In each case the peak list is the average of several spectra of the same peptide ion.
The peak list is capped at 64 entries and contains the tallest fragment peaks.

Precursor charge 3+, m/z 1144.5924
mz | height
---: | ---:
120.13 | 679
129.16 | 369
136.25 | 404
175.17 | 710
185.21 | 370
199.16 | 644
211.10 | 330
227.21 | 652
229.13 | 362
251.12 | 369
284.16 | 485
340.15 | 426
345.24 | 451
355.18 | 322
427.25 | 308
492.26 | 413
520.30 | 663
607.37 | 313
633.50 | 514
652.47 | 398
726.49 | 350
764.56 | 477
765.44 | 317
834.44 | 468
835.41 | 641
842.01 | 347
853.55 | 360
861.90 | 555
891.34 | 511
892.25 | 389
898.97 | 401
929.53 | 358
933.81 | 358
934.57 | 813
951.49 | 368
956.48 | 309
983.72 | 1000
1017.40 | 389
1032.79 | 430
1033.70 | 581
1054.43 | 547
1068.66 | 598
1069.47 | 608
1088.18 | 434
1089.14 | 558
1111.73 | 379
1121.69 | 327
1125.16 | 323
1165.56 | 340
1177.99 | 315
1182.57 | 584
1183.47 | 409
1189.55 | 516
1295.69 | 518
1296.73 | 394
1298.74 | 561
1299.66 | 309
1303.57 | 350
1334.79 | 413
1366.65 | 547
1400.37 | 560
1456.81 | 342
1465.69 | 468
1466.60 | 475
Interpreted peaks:
- y1 +R, 175.17
- y3 +VA, 345.24
- y8, 834.44
- y9 +G, 891.34
- y10 +Y, 1054.43
- y11 +Q, 1182.57
- y12 +L, 1295.69
- y13 +A, 1366.65
- y14 +V, 1465.69
- y18++, 951.49
- y26++, 1334.79
- y27++ +M, 1400.37
- y28++ +I, 1456.81
- y29+++ +H, 1017.40
- b2 +IL, 227.21
- b3 +G, 284.16
- b5 +VH, 520.30
- b6 +I, 633.50
- b7 +M, 764.56
- b8 +A, 835.41
- b17++, 898.97
- b18++ +A, 934.57
- b20++ +VV, 1033.70
- b23++ +ALQ, 1189.55
- a2, 199.16
- b21++ or y31+++, 1069.47
- imm(Y), 136.25
- y11 iso1, 1183.47
- y12 iso1, 1296.73
- y14 iso1, 1466.60
Candidates:
1. ILGVHIMAPN[Deamidated]AGEIIHEAVVALQYGASSEDVAR (0.60)
2. ILGVHIMAPNAGEIIHEAVVALQ[Deamidated]YGASSEDVAR (0.40)
Too few site-determining ions to place the modification firmly.

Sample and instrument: Origin (species): Zea mays. Which fragmentation method? HCD. Fragment m/z values are accurate only to about 0.5.